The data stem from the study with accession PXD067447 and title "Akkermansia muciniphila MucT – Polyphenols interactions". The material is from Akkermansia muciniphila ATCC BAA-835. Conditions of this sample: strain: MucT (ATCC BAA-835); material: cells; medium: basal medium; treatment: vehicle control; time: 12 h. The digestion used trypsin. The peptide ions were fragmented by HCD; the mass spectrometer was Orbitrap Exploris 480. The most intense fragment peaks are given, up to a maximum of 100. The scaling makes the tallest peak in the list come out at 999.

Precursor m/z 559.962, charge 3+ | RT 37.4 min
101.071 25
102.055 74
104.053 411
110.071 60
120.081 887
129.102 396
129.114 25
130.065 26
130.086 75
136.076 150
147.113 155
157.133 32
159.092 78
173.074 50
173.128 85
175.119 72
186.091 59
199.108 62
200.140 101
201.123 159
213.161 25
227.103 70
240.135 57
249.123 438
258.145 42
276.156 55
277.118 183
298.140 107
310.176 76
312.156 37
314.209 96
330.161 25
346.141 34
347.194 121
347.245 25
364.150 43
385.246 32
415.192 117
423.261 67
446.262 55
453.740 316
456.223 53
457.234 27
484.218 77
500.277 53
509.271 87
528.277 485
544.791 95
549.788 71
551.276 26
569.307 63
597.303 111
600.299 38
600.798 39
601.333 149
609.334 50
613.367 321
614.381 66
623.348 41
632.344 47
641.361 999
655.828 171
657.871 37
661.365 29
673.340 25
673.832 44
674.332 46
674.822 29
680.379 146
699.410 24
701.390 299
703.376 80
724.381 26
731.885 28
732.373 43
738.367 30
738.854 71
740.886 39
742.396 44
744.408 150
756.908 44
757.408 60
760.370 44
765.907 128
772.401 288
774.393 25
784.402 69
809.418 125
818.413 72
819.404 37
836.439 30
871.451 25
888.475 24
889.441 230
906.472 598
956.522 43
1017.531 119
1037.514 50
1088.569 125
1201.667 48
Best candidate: FESLLAKADAWVAEK (high, 90%)
Calculated mass: 1676.8774 Da | Explained intensity: 39% | Bonds covered: 14 of 14 | Neutral mass: 1676.864 Da
Explained peaks: 120.081 (imm F); 249.123 (a2); 129.102 (y1-H2O); 701.390 (y13++); 889.441 (y8); 277.118 (b2); 147.113 (y1); 601.333 (y11++); 765.907 (y14++); 1088.569 (y10); 347.194 (y3); 1017.531 (y9); 314.209 (internal SLL); 544.791 (y10++); 509.271 (y9++); 703.376 (y6); 159.092 (imm W); 130.086 (y1-NH3); 102.055 (imm E); 818.413 (y7); 757.408 (y14-NH3++); 276.156 (y2); 446.262 (y4); 1201.667 (y11); 632.344 (y5); 756.908 (y14-H2O++); 364.150 (b3); 258.145 (y2-H2O); 657.871 (y12++); 346.141 (b3-H2O); 385.246 (internal SLLA); 661.365 (b6); 330.161 (y3-NH3)